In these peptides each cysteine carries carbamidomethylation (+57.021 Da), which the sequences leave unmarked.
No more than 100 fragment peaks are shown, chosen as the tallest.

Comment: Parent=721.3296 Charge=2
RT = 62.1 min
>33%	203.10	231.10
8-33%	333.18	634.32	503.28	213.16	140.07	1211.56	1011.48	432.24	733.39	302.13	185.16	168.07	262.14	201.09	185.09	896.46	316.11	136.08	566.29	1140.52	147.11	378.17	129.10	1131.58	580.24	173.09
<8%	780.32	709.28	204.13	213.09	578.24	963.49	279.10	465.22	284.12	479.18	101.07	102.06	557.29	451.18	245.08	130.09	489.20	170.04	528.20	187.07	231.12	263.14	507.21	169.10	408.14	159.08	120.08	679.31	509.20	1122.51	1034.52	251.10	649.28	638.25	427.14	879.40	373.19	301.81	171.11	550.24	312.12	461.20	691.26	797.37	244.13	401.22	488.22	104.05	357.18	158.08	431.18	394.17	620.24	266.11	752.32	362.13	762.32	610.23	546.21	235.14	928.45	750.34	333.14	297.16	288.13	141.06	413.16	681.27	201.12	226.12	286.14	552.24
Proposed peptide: TEAEDYVMAVADK
ID confidence: 0.99
Elemental formula: C61H96N14O24S; Share of listed intensity explained: 67%; Bonds covered: 11 of 12; Protein match: Microtubule-associated protein 1B (Map1b, P14873); Organism: Mus musculus
Marked peaks:
102.06: imm(E)
104.05: imm(M)
129.10: y1-H2O
130.09: y1-NH3
136.08: imm(Y)
147.11: y1
159.08: internal AD-CO
171.11: internal AV
173.09: internal EA-CO
187.07: internal AD
201.09: internal EA
203.10: a2
213.09: b2-H2O
231.10: b2
235.14: internal YV-CO
244.13: y2-H2O
245.08: internal ED
251.10: internal DY-CO
262.14: y2
263.14: internal YV
279.10: internal DY
284.12: b3-H2O
286.14: internal VAD
316.11: internal AED
333.18: y3
357.18: internal AVAD
373.19: internal MAVA
378.17: internal DYV
401.22: internal VMAV
408.14: internal EDY
413.16: b4-H2O
431.18: b4
432.24: y4
465.22: internal YVMA
479.18: internal AEDY
503.28: y5
507.21: internal EDYV
509.20: internal DYVM
528.20: b5-H2O
546.21: b5
634.32: y6
691.26: b6-H2O
733.39: y7
896.46: y8
1011.48: y9
1122.51: y10-H2O
1140.52: y10
1211.56: y11

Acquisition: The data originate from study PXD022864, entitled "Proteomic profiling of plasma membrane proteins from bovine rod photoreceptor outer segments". Species in the dataset: Bos taurus and Mus musculus. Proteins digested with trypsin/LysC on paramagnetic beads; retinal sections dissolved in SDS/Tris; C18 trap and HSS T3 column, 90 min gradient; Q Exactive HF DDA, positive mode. Recorded for this sample: material: retina serial section; section number: 4. The peptides result from digestion with trypsin. Setup: Q Exactive HF, HCD.